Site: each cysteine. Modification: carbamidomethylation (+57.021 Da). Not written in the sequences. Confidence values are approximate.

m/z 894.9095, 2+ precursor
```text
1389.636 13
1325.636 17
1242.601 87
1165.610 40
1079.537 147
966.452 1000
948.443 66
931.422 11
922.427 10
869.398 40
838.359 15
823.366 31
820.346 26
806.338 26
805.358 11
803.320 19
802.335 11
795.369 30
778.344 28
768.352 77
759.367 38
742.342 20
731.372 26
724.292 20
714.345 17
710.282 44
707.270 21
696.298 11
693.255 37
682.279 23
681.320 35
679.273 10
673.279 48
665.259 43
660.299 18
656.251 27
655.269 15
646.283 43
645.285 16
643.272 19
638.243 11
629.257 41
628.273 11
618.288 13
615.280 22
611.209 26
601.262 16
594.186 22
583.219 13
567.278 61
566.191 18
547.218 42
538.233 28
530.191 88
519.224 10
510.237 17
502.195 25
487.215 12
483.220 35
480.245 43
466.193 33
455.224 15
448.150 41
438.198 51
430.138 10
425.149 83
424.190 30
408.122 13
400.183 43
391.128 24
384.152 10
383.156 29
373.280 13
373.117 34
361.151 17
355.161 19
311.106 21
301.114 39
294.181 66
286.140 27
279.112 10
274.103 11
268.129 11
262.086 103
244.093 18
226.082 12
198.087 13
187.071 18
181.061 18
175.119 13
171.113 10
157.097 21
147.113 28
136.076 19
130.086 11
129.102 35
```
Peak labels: {"a2": 129.10, "y1-NH3": 130.09, "imm(Y)": 136.08, "y1": 147.11, "b2": 157.10, "internal GE": 187.07, "internal EN-H2O": 226.08, "internal EN": 244.09, "internal NM[Oxidation]": 262.09, "b3-H2O": 268.13, "internal SGE": 274.10, "b3": 286.14, "y2": 294.18, "internal GEN": 301.11, "internal M[Oxidation]Y": 311.11, "internal ENM[Oxidation]-H2O": 373.12, "b4-NH3": 383.16, "internal ENM[Oxidation]": 391.13, "b4": 400.18, "internal M[Oxidation]YI": 424.19, "internal NM[Oxidation]Y": 425.15, "internal GENM[Oxidation]": 448.15, "y4": 480.25, "b5-CH4SO": 483.22, "internal PTSNS": 487.22, "a5": 519.22, "b5-NH3": 530.19, "internal NM[Oxidation]YI": 538.23, "b5": 547.22, "y5": 567.28, "b6-CH4SO": 646.28, "y6": 681.32, "b6-NH3": 693.26, "b6": 710.28, "b7-CH4SO": 759.37, "y7": 768.35, "a7": 795.37, "b7-H2O": 805.36, "b7-NH3": 806.34, "b7": 823.37, "y8": 869.40, "y9-H2O": 948.44, "y9": 966.45, "y10": 1079.54, "y11": 1242.60, "y12-CH4SO": 1325.64, "y12": 1389.64}
Matches:
- VGENM[Oxidation]YIPTSNSGEFK (0.99)
Mods: oxidation on M5; Elemental formula: C77H117N19O28S; Calculated mass: 1787.8036 Da; Mass error: +0.5 ppm; Explained intensity: 74%; Cleavages seen: 13 of 15; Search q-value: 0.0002; From protein: Flagellar hook protein FlgE (Cthe_0474, A3DCN3); Residues: 364-379; Taxon: Acetivibrio thermocellus; Precursor neutral mass: 1787.804 Da; Order taken from the database: V1-G2, G13-E14

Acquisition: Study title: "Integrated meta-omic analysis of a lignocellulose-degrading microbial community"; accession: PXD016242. Protease: trypsin. Instrument: Q Exactive, HCD.